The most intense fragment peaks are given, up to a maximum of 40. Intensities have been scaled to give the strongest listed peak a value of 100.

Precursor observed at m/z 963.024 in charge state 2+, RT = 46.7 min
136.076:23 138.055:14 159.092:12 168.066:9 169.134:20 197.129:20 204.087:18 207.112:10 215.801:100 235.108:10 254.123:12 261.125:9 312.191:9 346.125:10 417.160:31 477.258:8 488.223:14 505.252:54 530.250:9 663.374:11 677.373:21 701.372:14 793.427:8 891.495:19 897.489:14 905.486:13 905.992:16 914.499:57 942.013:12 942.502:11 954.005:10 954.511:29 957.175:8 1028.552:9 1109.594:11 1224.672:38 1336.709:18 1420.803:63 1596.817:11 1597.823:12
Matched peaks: y3 (312.191), y9 (1028.552), y11 (1224.672), y13 (1420.803), b2 (235.108), b4 (505.252), b6 (701.372), b8 (897.489), b12++ (677.373), b16++ (905.486), y2-H2O (197.129), b4-NH3 (488.223), b12-NH3 (1336.709), b14-NH3 (1596.817), a2 (207.112), a4 (477.258), prec-NH3++ (954.511), int. PY (261.125), immonium Y (136.076), b16++ isotope (905.992), b14-NH3 isotope (1597.823)
Shortlist:
1. AYNRPVPVSVNRPYPVP (0.90)
Elemental formula: C89H137N25O23
Calculated mass: 1924.0319 Da
Cleavages seen: 7 of 16
Observed mass: 1924.033 Da
Residues the ladder does not order: A1-Y2, N3-R4, P5-V6, P7-V8, S9-R12, P13-Y14, P15-V16

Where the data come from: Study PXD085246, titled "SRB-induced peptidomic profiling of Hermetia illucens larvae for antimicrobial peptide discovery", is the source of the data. The origin of the sample is Hermetia illucens. Conditions of this sample: material: whole larvae; time: fifth-instar larvae, 24 h after challenge; treatment: untreated control; extract: 8 M urea lysate, ultrafiltration filtrate (peptides). Proteolytic digestion was not part of the sample preparation. Instrument used: Q Exactive HF-X. Fragmentation used: HCD.